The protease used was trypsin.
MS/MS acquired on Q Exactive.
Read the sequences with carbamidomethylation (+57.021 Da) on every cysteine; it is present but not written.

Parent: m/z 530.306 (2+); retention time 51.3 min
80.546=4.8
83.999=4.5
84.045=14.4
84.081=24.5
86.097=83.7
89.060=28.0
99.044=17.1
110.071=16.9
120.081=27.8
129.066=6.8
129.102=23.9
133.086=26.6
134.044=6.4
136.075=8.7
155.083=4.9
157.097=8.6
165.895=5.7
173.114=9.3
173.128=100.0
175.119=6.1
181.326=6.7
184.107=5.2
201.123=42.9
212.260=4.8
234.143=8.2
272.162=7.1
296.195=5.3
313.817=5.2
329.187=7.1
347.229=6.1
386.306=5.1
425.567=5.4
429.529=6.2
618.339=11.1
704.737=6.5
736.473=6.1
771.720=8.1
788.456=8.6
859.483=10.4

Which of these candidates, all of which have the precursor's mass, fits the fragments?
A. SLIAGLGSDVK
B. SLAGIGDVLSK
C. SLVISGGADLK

B
Ion matches (b and y): 3 for A, 8 for B and 2 for C.

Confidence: near certain
Ion assignments: 234.143 [y2], 347.229 [y3], 618.339 [y6], 788.456 [y8], 859.483 [y9], 201.123 [b2], 272.162 [b3], 329.187 [b4], 129.102 [y1-H2O], 173.128 [a2], 129.066 [AG internal], 84.081 [imm K-NH3], 86.097 [imm L/I]